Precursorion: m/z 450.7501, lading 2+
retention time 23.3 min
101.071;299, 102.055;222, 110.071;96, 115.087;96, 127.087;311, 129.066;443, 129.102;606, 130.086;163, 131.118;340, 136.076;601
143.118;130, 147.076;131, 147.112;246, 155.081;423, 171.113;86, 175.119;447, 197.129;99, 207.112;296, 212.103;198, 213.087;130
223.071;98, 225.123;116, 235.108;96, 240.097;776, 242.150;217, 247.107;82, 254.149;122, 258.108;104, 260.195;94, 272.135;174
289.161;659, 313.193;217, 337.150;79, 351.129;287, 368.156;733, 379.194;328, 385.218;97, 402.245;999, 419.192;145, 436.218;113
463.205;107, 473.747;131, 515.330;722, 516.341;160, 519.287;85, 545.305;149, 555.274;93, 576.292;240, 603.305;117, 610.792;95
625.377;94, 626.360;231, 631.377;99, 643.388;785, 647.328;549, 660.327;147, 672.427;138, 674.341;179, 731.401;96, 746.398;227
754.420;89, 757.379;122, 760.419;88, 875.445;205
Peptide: EQQLLNR, probability 95%
Molecular formula: C37H65N13O13
Precursor mass error: +3.5 ppm
Bond coverage: 5 of 6
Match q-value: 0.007
Measured neutral mass: 899.486 Da
Stretches of unproven order: E1-Q2
Marked peaks: {"y1 +R": 175.119, "y2 +N": 289.161, "y3 +L": 402.245, "y4 +L": 515.330, "y5 +Q": 643.388, "b2 +EQ": 258.108, "y2-NH3": 272.135, "y3-NH3": 385.218, "y5-NH3": 626.360, "y6-NH3": 754.420, "b2-H2O": 240.097, "b3-H2O": 368.156, "a1": 102.055, "immonium Q": 101.071}
Looks chimeric with: GPVAIQC(cam)R (2+, m/z 450.74): b2 155.081, b3 254.149, y3 463.205, y4 576.292, y5 647.328, y6 746.398

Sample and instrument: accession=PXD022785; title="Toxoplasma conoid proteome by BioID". Species of origin: Toxoplasma gondii RH. Sample details: strain: RH Δku80 TATi; material: tachyzoites; treatment: biotin; dose: 150 µM; time: 24 h; medium: ED1 medium in human foreskin fibroblasts; extract: streptavidin pulldown. Cleavage enzyme: trypsin. What were the spectra measured on? Q Exactive.